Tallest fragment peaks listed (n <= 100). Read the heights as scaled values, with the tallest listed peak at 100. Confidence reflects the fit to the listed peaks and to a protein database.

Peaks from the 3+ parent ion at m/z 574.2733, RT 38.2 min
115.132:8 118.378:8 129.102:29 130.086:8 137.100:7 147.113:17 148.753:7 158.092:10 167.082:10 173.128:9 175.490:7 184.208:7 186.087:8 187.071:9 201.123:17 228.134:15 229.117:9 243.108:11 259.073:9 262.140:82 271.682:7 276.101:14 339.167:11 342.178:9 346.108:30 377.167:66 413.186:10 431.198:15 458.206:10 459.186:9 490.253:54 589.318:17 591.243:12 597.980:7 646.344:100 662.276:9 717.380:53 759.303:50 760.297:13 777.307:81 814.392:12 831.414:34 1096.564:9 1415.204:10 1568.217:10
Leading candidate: QM(ox)SIDADLNAGVIDDK, very strong
Formula: C70H117N19O29S | Error: -0.3 ppm | Matched intensity: 85% | Cleavages seen: 12 of 15 | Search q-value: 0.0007 | From protein: Flagellar biosynthesis protein FlhA (flhA, Q18CZ8) | Location: 149-164 | Neutral mass: 1719.798 Da | Residues whose order the peaks leave open: Q1-M2, S3-D5
Peak labels:
147.113: y1 +K
262.140: y2 +D
377.167: y3 +D
490.253: y4 +I
589.318: y5 +V
646.344: y6 +G
717.380: y7 +A
831.414: y8 +N
276.101: b2 +QM(ox)
591.243: b5 +SID
662.276: b6 +A
777.307: b7 +D
129.102: y1-H2O
130.086: y1-NH3
814.392: y8-NH3
259.073: b2-NH3
346.108: b3-NH3
458.206: b4-H2O
459.186: b4-NH3
759.303: b7-H2O
158.092: internal NA-CO
173.128: internal SI-CO
186.087: internal NA
187.071: internal DA
201.123: internal SI
228.134: internal LN
229.117: internal ID
243.108: internal NAG
342.178: internal NAGV

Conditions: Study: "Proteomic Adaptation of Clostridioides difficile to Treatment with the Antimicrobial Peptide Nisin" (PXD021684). The biological source of the sample is Clostridioides difficile 630. Recorded for this sample: strain: 630Δerm; genotype: wild type; material: cells; medium: brain heart infusion; treatment: none (control, before nisin); time: 0 min; extract: membrane fraction; method: Q Exactive, top10 DDA. Protease for the digest: trypsin. These are HCD spectra.